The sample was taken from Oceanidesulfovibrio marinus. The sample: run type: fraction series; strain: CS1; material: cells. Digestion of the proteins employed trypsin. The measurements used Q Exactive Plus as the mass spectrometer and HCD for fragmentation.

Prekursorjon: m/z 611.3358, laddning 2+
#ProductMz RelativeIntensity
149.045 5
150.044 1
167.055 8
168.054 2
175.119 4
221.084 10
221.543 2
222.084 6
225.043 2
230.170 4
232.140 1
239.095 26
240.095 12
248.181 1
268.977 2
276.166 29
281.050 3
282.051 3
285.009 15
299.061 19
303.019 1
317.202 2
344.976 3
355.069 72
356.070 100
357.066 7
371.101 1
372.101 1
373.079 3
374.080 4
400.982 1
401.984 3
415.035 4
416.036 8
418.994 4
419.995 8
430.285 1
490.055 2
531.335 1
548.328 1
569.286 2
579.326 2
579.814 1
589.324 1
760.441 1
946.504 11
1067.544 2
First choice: (tmt)-SLTTQADTR
Match confidence: favoured, 80%
Measured neutral mass: 1220.657 Da
Fragment matches: 276.166 = y2+ | 946.504 = b7+ | 175.119 = y1+ | 230.170 = whole tag | 317.202 = b1+ | 430.285 = b2+ | 531.335 = b3+ | 760.441 = b5+